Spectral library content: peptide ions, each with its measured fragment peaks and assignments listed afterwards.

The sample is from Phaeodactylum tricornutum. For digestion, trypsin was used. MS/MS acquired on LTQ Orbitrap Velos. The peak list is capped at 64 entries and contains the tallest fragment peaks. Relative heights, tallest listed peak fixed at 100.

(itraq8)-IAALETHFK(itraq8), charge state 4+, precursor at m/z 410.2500
110.071 6 imm H
139.087 3
141.094 8
143.081 11 AA internal
143.101 7
145.103 7
147.109 7
149.116 3
152.608 2
153.109 73
157.134 9 AL-CO internal
161.110 2
185.129 5 AL internal
201.184 4
203.184 2
209.650 5
215.139 2 LE-CO internal
219.194 8
221.194 3
239.114 5 TH internal
243.134 3 LE internal
245.169 3
256.165 4 AAL internal
305.210 41 intact tag
360.211 7 y6+++
368.157 3 ETH internal
368.225 28 y3++
390.298 7 a1+
407.570 2 y8+++
417.291 3
418.294 73 b1+
418.748 38 y4++
419.255 11
420.238 3
451.316 29 y1+
473.264 2
473.936 3
474.266 23 y5-H2O++
481.243 3
482.771 2
483.270 49 y5++
489.331 32 b2+
502.711 2
524.284 2
530.806 3 y6-H2O++
539.309 4
539.812 100 y6++
559.247 2
560.367 14 b3+
566.326 4 y7-H2O++
574.831 5
575.331 73 y7++
598.384 34 y2+
601.847 6 y8-H2O++
610.353 5
610.849 100 y8++
623.312 3
667.391 14
735.442 12 y3+
770.384 2
836.490 9 y4+
845.448 2
916.491 4
965.532 4 y5+
Confidence: confident, 99%

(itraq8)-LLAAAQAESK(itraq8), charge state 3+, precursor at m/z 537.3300
101.071 16 imm Q
136.076 15
139.086 7
175.119 10
200.103 32 AQ internal
201.087 14 AE internal
201.185 7
219.194 17
221.195 9
269.678 8 y2++
271.142 13
301.712 18
305.211 21 intact tag
325.193 8 y3-H2O++
329.145 11 QAE internal
336.729 8
337.230 70
342.172 11
369.722 8
372.240 10
372.748 90
404.282 7
418.294 31 b1+
419.252 12
424.741 22 y5-H2O++
433.745 21 y5++
436.778 40
437.999 8
451.316 81 y1+
472.296 61
516.301 8
531.373 28 b2+
531.646 9 parent-NH3+++
531.784 8 y8-NH3++
549.320 7
566.334 7
579.375 7
583.659 35
602.415 61 b3+
620.346 16
640.321 14
649.374 12 y3-H2O+
658.390 10
660.420 13
666.385 7
667.390 93 y3+
673.452 94 b4+
695.396 9
725.347 8
726.432 10
737.421 7
738.426 100 y4+
740.403 9
744.489 77 b5+
771.474 27
778.413 10
787.396 11
849.446 10
866.489 26 y5+
872.547 31 b6+
907.459 8
933.577 8
943.582 12 b7+
1659.438 7
Confidence: confident, 99%